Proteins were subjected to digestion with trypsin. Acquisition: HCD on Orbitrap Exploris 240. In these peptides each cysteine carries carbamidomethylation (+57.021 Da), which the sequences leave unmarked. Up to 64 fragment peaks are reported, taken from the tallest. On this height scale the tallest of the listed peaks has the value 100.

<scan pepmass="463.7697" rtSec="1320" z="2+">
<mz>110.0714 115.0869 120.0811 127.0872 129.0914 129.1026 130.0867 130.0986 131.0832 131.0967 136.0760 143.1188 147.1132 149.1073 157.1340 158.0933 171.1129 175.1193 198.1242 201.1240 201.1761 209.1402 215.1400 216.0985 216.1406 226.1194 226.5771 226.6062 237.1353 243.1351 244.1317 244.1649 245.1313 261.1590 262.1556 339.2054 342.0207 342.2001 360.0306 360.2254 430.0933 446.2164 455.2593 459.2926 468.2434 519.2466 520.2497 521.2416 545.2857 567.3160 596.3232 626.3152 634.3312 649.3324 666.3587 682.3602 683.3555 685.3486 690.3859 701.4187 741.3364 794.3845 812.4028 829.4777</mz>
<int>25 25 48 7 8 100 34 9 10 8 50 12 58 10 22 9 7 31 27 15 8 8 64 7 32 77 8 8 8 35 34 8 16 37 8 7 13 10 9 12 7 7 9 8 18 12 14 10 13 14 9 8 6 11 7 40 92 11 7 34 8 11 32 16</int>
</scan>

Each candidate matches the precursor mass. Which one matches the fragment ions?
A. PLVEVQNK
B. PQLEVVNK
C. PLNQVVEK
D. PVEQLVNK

Chosen: B (PQLEVVNK). How many b and y ions match? 3 for A, 10 for B, 2 for C and 5 for D.

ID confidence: 99%
Annotated peaks: 129.10 -> y1-H2O | 130.09 -> y1-NH3 | 147.11 -> y1 | 198.12 -> a2 | 226.12 -> b2 | 244.13 -> y2-NH3 | 261.16 -> y2 | 339.21 -> b3 | 360.23 -> y3 | 455.26 -> prec-NH3 2+ | 459.29 -> y4 | 468.24 -> b4 | 567.32 -> b5 | 701.42 -> y6 | 829.48 -> y7